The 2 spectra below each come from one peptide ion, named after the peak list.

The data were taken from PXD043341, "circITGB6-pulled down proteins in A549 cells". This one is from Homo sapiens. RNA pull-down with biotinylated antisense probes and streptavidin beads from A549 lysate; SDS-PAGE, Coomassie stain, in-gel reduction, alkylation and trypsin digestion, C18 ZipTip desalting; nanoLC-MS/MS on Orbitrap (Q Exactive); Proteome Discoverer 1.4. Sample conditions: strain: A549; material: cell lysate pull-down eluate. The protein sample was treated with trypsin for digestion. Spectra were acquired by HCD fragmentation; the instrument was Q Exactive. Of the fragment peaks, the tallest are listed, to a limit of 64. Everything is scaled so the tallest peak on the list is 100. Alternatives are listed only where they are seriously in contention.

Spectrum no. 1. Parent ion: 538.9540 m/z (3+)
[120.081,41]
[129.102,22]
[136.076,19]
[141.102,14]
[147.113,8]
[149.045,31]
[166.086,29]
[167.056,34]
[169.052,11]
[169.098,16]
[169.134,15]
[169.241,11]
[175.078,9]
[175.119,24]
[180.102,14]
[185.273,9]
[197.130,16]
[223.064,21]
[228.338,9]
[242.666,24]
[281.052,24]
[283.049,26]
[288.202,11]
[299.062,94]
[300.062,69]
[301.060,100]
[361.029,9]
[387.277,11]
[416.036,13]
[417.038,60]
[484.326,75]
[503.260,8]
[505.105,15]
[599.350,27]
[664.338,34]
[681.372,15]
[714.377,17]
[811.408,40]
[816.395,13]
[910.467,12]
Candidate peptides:
1. IFHTVTTTDDPVIR (fairly high, 90%)
Elemental formula: C72H115N19O23; Theoretical neutral mass: 1613.8413 Da; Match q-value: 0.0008; Measured neutral mass: 1613.840 Da
Assigned peaks: 120.081 is imm(F), 175.119 is y1, 242.666 is y4^2, 288.202 is y2, 387.277 is y3, 484.326 is y4, 599.350 is y5, 664.338 is b12^2, 681.372 is b6-18, 714.377 is y6

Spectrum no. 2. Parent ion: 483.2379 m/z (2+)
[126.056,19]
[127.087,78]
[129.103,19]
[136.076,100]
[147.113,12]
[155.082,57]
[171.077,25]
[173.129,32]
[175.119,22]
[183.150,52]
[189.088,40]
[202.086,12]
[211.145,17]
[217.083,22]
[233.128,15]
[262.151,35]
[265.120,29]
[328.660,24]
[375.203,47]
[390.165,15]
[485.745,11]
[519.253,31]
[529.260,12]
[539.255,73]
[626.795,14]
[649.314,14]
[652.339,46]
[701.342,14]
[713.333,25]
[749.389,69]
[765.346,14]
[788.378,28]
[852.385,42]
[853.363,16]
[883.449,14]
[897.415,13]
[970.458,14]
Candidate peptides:
1. SEPIYNSR (fairly high, 85%)
Elemental formula: C41H64N12O15; Theoretical neutral mass: 964.4614 Da; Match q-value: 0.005; Measured neutral mass: 964.461 Da
Assigned peaks: 136.076 is imm(Y), 175.119 is y1, 183.150 is int PI-28, 189.088 is a2, 211.145 is int PI, 217.083 is b2, 262.151 is y2, 375.203 is y6^2, 539.255 is y4, 652.339 is y5, 749.389 is y6